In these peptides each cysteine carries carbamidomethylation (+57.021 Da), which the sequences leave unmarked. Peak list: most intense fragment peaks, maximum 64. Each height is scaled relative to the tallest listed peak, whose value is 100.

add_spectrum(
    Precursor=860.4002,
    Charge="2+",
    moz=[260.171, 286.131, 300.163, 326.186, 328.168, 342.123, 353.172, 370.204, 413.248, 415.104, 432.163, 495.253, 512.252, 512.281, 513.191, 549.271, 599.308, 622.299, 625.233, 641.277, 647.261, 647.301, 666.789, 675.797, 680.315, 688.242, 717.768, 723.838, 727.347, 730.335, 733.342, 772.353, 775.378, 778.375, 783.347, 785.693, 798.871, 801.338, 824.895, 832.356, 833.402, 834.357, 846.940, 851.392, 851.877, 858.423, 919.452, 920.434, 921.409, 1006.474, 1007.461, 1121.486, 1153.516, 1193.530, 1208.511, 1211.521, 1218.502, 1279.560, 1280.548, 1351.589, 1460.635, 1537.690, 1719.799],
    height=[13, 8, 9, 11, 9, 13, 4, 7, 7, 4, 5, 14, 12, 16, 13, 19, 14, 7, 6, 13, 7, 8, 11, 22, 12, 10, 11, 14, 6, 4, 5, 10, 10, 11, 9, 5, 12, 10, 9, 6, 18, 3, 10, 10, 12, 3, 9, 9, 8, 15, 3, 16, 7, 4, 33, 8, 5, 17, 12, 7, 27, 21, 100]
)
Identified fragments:
549.271: y4
775.378: y6
1006.474: y9
1121.486: y10
1208.511: y11
1279.560: y12
675.797: y13++
824.895: y16++
370.204: b4
512.281: b6
599.308: b7
666.789: y13-H2O++
1460.635: y14-H2O
495.253: b6-NH3
1153.516: b13-H2O
851.392: precursor-H2O++
851.877: precursor-NH3++
1719.799: precursor
Top candidate: ALGQAASDSSGPEDMKR (99%)
Modifications: none; Monoisotopic mass: 1718.7894 Da; Mass error: -2.0 ppm; Matched intensity: 48%; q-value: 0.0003; Protein match: BOS complex subunit NOMO1 (Nomo1, Q6GQT9); Location: 1188-1204; Taxon: Mus musculus; Observed mass: 1718.786 Da

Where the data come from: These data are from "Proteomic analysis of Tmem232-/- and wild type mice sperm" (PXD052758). In terms of species, the sample is from Mus musculus. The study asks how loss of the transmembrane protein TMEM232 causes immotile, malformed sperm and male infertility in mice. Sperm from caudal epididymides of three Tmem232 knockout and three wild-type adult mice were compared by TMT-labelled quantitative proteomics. The protease here was trypsin. Data acquired on timsTOF Pro. The software merged each recognised isotope cluster into one peak at charge 1.